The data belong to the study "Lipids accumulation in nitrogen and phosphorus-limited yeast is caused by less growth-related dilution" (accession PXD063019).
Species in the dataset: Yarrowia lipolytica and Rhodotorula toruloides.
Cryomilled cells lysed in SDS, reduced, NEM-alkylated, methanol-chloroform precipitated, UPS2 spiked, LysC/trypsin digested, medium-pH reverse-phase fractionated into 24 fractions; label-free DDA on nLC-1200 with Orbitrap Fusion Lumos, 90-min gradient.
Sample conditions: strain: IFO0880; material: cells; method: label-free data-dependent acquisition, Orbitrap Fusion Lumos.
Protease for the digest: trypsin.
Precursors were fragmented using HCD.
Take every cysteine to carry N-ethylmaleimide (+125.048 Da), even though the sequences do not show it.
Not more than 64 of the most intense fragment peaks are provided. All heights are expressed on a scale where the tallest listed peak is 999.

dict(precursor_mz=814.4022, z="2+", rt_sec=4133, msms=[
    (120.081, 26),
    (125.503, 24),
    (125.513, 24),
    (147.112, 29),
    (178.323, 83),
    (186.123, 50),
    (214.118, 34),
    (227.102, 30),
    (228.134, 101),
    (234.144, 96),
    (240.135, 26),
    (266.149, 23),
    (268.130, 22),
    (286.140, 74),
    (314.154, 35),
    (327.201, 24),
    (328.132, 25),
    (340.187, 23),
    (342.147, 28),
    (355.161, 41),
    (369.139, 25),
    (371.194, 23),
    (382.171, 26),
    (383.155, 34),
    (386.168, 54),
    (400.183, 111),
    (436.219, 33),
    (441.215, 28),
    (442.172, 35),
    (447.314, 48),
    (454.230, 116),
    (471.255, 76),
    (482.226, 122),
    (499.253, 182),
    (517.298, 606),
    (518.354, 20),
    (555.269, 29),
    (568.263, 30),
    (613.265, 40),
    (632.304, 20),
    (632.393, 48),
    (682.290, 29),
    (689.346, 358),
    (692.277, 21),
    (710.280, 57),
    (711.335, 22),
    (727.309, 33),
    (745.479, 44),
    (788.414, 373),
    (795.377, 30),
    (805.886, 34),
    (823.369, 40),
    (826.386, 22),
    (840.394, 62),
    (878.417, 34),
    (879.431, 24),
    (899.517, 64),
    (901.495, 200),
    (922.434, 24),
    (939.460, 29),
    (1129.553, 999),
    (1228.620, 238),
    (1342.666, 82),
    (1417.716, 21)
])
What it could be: {"GDLNVCIVGDPSVSK": 0.99}
Formula: C69H114N18O25S
Explained intensity: 80%
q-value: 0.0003
Neutral mass: 1626.790 Da
Explained peaks: 147.11: y(1) | 234.14: y(2) | 517.30: y(5) | 689.35: y(7) | 788.41: y(8) | 901.50: y(9) | 1129.55: y(10) | 1228.62: y(11) | 1342.67: y(12) | 286.14: b(3) | 400.18: b(4) | 499.25: b(5) | 727.31: b(6) | 840.39: b(7) | 939.46: b(8) | 268.13: b(3)-H2O | 382.17: b(4)-H2O | 383.16: b(4)-NH3 | 482.23: b(5)-NH3 | 710.28: b(6)-NH3 | 823.37: b(7)-NH3 | 922.43: b(8)-NH3 | 471.26: a(5) | 805.89: precursor-NH3++ | 186.12: NV-CO internal | 214.12: NV internal | 228.13: LN internal | 314.15: CI-CO internal | 327.20: LNV internal | 328.13: VC internal | 342.15: CI internal | 371.19: PSVS internal | 441.22: VCI internal | 442.17: NVC internal